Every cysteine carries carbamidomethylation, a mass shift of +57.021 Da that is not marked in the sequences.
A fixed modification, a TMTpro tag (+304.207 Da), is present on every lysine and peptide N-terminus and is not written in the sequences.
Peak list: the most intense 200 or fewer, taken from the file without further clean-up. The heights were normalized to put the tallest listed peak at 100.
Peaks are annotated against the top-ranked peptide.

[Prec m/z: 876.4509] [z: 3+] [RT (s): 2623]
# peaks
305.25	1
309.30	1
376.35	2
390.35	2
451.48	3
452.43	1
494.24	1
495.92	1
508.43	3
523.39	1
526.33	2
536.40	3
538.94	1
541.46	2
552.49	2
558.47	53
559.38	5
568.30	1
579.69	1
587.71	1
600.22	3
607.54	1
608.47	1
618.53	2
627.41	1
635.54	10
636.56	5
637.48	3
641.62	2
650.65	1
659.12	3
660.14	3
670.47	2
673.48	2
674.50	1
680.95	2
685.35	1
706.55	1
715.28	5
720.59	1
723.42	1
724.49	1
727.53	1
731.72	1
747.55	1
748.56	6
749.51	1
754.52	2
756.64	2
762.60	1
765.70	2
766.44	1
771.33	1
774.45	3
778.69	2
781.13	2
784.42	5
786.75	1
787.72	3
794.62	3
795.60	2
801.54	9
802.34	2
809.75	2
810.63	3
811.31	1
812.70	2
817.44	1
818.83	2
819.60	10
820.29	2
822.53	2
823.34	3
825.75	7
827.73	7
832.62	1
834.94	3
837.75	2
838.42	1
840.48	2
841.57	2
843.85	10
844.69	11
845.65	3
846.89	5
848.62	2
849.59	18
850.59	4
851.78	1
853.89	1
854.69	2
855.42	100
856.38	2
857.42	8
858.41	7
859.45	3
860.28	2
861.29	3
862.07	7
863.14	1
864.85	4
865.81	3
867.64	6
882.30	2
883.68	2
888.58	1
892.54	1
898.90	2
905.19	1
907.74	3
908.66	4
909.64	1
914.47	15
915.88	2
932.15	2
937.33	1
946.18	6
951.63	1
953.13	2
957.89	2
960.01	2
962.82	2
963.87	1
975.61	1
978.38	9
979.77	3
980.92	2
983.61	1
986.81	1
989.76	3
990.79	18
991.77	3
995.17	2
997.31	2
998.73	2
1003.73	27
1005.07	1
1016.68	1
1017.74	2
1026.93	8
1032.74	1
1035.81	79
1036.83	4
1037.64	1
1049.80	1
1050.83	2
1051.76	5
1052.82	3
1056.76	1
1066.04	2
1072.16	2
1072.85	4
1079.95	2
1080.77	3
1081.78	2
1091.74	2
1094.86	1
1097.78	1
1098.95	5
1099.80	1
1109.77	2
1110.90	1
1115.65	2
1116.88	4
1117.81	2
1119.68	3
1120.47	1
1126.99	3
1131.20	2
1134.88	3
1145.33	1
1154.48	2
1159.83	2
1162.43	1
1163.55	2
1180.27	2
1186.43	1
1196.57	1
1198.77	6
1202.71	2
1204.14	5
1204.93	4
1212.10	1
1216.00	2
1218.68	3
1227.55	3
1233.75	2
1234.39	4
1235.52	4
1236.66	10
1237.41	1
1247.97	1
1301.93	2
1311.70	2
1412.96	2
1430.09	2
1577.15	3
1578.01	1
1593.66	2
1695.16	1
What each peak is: y5+ = 558.47; y6+ = 673.48; y7+ = 801.54; y9+ = 1051.76; y14++ = 819.60; y17++ = 997.31; b2+ = 536.40; b3+ = 635.54; b4+ = 748.56; b6+ = 990.79; b12++ = 857.42; b14++ = 978.38; b15++ = 1035.81; b17++ = 1119.68; b15-H2O++ = 1026.93; a2+ = 508.43; y8+ or b13++ = 914.47; y5+ 13C = 559.38; b3+ 13C = 636.56; b4+ 13C = 749.51; b6+ 13C = 991.77; y9+ 13C = 1052.82
Proposed peptide: ACVLQNPQTIM(ox)HIQDPASQR
P(correct): 99%
Modifications: oxidation on M11
Monoisotopic mass: 2626.3280 Da
Bonds covered: 10 of 19
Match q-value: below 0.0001
Protein: NAD kinase (NADK, O95544)
Protein positions: 78-97
Observed mass: 2626.331 Da
Order not shown by the fragments: A1-C2, Q5-N6, P7-M11, P16-A17, S18-R20

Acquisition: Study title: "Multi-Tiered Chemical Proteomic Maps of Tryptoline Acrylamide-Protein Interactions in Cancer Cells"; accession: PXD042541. Source organism: Homo sapiens. Conditions of this sample: strain: Ramos; material: cells. The digestion used trypsin. MS/MS fragmentation: CID. Fragment tolerance: 0.5 m/z.